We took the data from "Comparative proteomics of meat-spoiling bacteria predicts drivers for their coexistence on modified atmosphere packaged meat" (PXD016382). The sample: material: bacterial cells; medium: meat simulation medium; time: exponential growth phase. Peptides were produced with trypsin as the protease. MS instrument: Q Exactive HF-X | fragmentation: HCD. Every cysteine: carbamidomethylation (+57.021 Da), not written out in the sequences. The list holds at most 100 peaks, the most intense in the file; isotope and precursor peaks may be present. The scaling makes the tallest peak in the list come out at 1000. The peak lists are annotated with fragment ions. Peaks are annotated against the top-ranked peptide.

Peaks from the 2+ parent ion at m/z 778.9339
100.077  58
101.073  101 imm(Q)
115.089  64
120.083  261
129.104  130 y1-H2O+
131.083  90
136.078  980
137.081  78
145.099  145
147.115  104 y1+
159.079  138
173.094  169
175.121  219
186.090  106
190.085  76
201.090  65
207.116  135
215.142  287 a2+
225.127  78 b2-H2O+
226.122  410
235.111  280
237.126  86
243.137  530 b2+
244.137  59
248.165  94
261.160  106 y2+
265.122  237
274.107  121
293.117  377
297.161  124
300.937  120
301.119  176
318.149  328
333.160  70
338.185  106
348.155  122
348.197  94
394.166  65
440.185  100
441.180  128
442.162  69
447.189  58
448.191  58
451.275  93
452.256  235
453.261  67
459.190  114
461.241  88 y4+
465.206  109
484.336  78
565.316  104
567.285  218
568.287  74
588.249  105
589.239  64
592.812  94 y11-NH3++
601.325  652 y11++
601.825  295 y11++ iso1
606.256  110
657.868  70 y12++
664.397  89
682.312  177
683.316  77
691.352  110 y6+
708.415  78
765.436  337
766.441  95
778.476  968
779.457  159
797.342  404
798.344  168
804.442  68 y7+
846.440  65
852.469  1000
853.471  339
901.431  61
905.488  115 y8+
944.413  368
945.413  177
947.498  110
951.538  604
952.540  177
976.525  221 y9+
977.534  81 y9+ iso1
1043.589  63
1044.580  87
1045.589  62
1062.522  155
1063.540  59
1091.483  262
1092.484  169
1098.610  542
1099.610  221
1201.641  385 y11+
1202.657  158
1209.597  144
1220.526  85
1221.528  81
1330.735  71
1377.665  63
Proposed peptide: ELLPQATIMVAENK 99%
Modified residues: none
Formula: C68H117N17O22S
Calculated mass: 1555.8280 Da
Error: +16.2 ppm
Share of listed intensity explained: 19%
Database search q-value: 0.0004
Neutral mass: 1555.853 Da
Order taken from the database: E1-L2, P4-Q5, M9-V10, A11-E12
Probable second peptide in the scan: SADGQFVSGGSILYR (2+), giving b2+ 159.079, y1+ 175.121, b3+ 274.107, y2+ 338.185, y3+ 451.275, b5+ 459.190, b6+ 606.256, y6+ 708.415, y7+ 765.436, y8+ 852.469, y9+ 951.538, y10+ 1098.610